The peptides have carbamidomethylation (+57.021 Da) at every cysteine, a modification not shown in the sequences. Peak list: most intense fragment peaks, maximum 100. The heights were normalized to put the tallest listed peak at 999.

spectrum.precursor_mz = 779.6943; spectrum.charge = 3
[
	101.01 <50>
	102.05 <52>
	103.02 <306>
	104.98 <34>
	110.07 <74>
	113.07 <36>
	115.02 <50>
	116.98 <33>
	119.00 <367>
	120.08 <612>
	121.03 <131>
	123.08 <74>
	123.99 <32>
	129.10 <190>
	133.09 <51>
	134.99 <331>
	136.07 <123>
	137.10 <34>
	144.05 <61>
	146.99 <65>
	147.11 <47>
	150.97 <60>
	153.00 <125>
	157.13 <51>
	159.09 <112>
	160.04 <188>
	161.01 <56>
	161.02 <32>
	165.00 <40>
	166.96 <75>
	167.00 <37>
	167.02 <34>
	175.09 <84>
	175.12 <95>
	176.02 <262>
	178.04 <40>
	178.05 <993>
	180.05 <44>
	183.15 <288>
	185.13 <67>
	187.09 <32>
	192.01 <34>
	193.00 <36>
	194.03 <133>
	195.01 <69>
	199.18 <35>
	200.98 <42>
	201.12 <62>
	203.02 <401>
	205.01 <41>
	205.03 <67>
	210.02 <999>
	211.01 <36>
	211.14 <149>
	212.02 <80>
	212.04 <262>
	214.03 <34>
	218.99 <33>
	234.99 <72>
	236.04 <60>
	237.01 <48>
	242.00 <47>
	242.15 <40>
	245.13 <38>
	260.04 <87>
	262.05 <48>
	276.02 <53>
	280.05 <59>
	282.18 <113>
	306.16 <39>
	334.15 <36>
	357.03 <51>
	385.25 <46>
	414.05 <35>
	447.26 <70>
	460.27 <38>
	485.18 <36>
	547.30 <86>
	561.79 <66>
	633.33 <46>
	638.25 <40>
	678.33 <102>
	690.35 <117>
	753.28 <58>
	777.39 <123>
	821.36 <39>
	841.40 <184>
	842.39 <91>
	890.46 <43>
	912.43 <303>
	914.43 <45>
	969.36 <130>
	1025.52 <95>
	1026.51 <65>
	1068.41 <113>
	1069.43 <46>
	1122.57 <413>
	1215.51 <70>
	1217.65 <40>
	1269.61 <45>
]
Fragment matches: 175.12 y1, 460.27 y3, 547.30 y4, 678.33 y5, 841.40 y6, 912.43 y7, 1025.52 y8, 1122.57 y9, 561.79 y9(2+), 638.25 b5, 753.28 b6, 969.36 b8, 485.18 b8(2+), 821.36 b14-H2O(2+), 282.18 int. PIA, 102.05 E immonium, 120.08 F immonium, 136.07 Y immonium, 159.09 W immonium
Proposed sequence: SCKDFDSEVFPIAYMSWVR, almost certain
Elemental formula: C106H153N25O31S2 | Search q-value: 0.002 | Protein: Immunoglobulin heavy variable V15-2 (Ighv15-2, A0A0A6YX72) | Taxon: Mus musculus | Precursor neutral mass: 2336.061 Da | Specificity: one end was not made by the enzyme | Residues the ladder does not order: S1-F5, S7-E8, V9-F10, W17-V18

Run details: Organism(s): Mus musculus. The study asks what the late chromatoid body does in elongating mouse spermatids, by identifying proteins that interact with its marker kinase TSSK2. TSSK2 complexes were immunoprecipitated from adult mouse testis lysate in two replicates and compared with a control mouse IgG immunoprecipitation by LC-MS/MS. Experimental condition: strain: C57BL/6; material: testis lysate; treatment: anti-TSSK2 immunoprecipitation; extract: co-immunoprecipitation on Protein G beads. Digest: trypsin. The instrument was Q Exactive HF, and the fragmentation method was HCD.